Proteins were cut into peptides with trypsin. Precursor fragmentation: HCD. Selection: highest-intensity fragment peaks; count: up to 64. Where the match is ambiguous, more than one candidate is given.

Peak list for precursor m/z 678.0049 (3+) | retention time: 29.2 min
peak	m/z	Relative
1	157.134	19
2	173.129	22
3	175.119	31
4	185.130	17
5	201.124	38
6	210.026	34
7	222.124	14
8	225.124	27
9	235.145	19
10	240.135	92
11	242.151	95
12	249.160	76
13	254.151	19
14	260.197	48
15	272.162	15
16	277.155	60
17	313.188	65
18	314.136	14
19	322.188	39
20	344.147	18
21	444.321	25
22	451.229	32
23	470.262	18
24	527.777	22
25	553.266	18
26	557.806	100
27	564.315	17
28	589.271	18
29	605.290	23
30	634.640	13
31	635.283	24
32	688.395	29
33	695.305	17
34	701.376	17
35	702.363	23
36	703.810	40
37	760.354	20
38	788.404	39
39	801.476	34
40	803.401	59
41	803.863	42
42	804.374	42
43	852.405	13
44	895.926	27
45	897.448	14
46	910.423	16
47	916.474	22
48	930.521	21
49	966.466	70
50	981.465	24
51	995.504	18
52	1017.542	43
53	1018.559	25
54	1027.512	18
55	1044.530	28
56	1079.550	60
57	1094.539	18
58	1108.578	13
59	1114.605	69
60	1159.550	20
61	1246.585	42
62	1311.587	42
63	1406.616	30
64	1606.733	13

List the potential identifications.
IQALSLC[Carbamidomethyl]SDQQSHLEFR, 99%

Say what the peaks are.
mz,ion
175.12,y1
322.19,y2
451.23,y3
564.32,y4
701.38,y5
788.40,y6
916.47,y7
1044.53,y8
1159.55,y9
1246.59,y10
1406.62,y11
703.81,y11 2+
760.35,y12 2+
1606.73,y13
803.86,y13 2+
895.93,y15 2+
242.15,b2
313.19,b3
695.31,y11-NH3 2+
225.12,b2-NH3
254.15,internal ALS-H2O
272.16,internal ALS

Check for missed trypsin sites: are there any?
None present.

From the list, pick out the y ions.
y1, y2, y3, y4, y5, y6, y7, y8, y9, y10, y11, y12, y13 and y15.